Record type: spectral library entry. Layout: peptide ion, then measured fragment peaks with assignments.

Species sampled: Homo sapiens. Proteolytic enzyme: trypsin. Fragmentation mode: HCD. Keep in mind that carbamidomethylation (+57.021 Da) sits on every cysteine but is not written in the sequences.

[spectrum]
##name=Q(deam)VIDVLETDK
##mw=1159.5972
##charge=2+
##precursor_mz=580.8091
101.072 | 43; 102.056 | 235 a1; 110.072 | 92; 120.082 | 193; 129.103 | 181 y1-H2O; 130.087 | 106 y1-NH3; 136.077 | 107; 141.067 | 48
147.114 | 224 y1; 156.103 | 48; 159.077 | 74; 173.093 | 50; 173.130 | 218; 175.120 | 99; 183.114 | 370; 185.166 | 68
187.073 | 90; 187.109 | 77 int. DV-CO; 192.849 | 44; 192.860 | 77; 197.130 | 71; 201.125 | 1000 a2; 211.109 | 122 b2-H2O; 213.088 | 82
215.068 | 48; 215.104 | 59 int. DV; 215.140 | 370 int. LE-CO; 229.120 | 542 b2; 243.135 | 312 int. LE; 262.141 | 163 y2; 296.198 | 43; 324.193 | 68 b3-H2O
326.173 | 100; 328.189 | 115 int. VID; 334.108 | 45; 338.209 | 55; 342.168 | 73; 344.110 | 43; 344.183 | 85 y6-NH3 2+; 355.211 | 52
363.189 | 268 y3; 373.211 | 51; 439.221 | 164 b4-H2O; 457.231 | 56 b4; 470.264 | 534; 474.221 | 91 y4-H2O; 492.233 | 235 y4; 502.280 | 52
605.318 | 444 y5; 609.329 | 51; 636.302 | 205; 680.364 | 67; 688.353 | 67; 704.387 | 300 y6; 716.406 | 65; 717.405 | 122
801.408 | 50 y7-H2O; 816.475 | 56; 817.403 | 69; 819.414 | 744 y7; 827.436 | 100; 917.521 | 109; 919.499 | 55; 932.500 | 505 y8
Estimated confidence: very high

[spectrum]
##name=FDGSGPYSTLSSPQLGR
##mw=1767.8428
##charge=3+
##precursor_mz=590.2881
110.072 | 24; 115.087 | 105; 119.050 | 27; 120.081 | 1000 immonium F; 125.071 | 26; 127.087 | 57 int. GP-CO; 129.102 | 180; 130.087 | 27
136.076 | 596 immonium Y; 143.082 | 28; 146.096 | 29; 147.077 | 27; 147.113 | 94; 153.066 | 52; 155.082 | 50 int. GP; 157.060 | 33
158.092 | 31 y1-NH3; 173.129 | 30 int. LS-CO; 175.119 | 165 y1; 183.112 | 32 int. LS-H2O; 187.107 | 26; 187.144 | 155; 191.118 | 108; 201.123 | 30 int. LS
215.114 | 25 y2-NH3; 217.097 | 292; 219.113 | 140; 226.118 | 172 int. PQ; 232.140 | 135 y2; 233.128 | 142 int. PY-CO; 235.107 | 180 a2; 260.196 | 149
261.122 | 32 int. PY; 263.102 | 317 b2; 284.161 | 46; 287.174 | 43; 302.115 | 26 b3-H2O; 318.144 | 42 int. GPY; 320.126 | 40 b3; 325.187 | 31
332.196 | 426; 339.203 | 38 int. PQL; 345.223 | 211 y3; 373.281 | 114; 413.181 | 25; 417.176 | 26; 417.283 | 41; 456.259 | 49 y4-NH3
464.181 | 28 b5; 473.283 | 158 y4; 543.219 | 47 b6-H2O; 562.213 | 25; 570.335 | 846 y5; 657.368 | 333 y6; 706.290 | 28 b7-H2O; 708.383 | 171
724.302 | 33 b7; 726.387 | 32 y7-H2O; 744.399 | 936 y7; 857.491 | 48 y8; 876.347 | 50; 887.447 | 30; 958.540 | 32 y9; 1009.546 | 39
Estimated confidence: very high

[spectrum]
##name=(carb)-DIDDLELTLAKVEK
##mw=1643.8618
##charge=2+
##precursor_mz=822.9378
120.081 | 79; 129.102 | 459 y1-H2O; 130.086 | 117 y1-NH3; 131.045 | 69 a1; 147.113 | 207 y1; 159.040 | 147 b1; 175.119 | 104; 199.180 | 189
200.140 | 253 int. AK; 201.123 | 624 int. ID-CO; 215.139 | 187 int. LT; 226.118 | 75; 227.103 | 155; 229.118 | 610 int. ID; 240.134 | 73; 243.134 | 139 int. LE
258.145 | 194 y2-H2O; 262.140 | 79; 272.124 | 419 b2; 276.155 | 205 y2; 310.212 | 99; 313.224 | 91 int. LAK; 326.135 | 76; 341.145 | 69
344.145 | 1000 int. IDD; 344.182 | 72 int. ELT; 357.212 | 70 y3-H2O; 358.161 | 130 int. DLE; 369.141 | 74 b3-H2O; 370.125 | 95; 375.223 | 288 y3; 387.151 | 192 b3
399.261 | 104 int. LTLA; 412.290 | 87 int. LAKV; 439.255 | 151; 457.229 | 70 int. IDDL; 457.266 | 75 int. LELT; 459.172 | 417; 473.187 | 213 int. DDLE; 484.166 | 75 b4-H2O
485.151 | 74; 502.178 | 669 b4; 503.319 | 430 y4; 513.339 | 193; 527.355 | 74; 528.301 | 83; 574.356 | 439 y5; 586.271 | 130
615.262 | 239 b5; 626.424 | 136; 642.382 | 76; 669.308 | 69; 687.440 | 278 y6; 737.455 | 88; 744.306 | 127 b6; 755.467 | 271
788.488 | 526 y7; 901.572 | 616 y8; 1012.610 | 105 y9-H2O; 1030.614 | 516 y9; 1098.607 | 70; 1143.699 | 152 y10; 1258.721 | 180 y11; 1373.749 | 292 y12
Estimated confidence: very high